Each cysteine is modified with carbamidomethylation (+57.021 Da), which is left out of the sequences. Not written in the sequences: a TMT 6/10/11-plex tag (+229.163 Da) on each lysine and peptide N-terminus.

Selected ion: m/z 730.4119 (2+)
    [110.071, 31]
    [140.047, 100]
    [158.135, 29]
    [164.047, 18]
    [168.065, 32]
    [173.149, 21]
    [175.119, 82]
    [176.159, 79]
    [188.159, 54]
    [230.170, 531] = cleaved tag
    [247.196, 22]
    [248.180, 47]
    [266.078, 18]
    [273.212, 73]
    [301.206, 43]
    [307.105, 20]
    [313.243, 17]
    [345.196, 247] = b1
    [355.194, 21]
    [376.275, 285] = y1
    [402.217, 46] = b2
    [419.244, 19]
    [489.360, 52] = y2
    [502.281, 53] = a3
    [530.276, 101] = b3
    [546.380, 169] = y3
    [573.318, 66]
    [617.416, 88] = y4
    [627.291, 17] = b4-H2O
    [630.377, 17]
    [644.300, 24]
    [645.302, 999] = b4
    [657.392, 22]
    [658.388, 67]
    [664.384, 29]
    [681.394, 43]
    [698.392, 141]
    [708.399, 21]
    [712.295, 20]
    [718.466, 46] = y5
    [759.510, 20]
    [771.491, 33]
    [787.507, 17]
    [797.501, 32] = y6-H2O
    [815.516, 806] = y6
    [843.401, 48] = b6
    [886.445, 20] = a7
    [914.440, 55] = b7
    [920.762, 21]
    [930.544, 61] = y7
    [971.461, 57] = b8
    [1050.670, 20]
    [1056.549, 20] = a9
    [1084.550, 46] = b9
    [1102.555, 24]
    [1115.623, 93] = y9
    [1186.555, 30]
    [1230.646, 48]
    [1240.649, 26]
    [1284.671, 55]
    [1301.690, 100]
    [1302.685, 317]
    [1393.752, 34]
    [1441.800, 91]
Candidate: DGQDPTAGLK
Certainty: 99%
Formula: C57[13C]8H108N14[15N]2O21
Calculated mass: 1458.8084 Da
Share of listed intensity explained: 66%
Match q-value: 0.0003
Source protein: RRM domain-containing protein (NEMVEDRAFT_v1g209974, A7SC28)
Position in protein: 95-104
Neutral mass: 1458.809 Da
Order not shown by the fragments: none

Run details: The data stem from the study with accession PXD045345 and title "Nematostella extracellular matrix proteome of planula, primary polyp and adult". Species of origin: Nematostella vectensis. Recorded for this sample: material: decellularized mesoglea (extracellular matrix). Peptides were generated by digestion with trypsin. Data acquired on Q Exactive.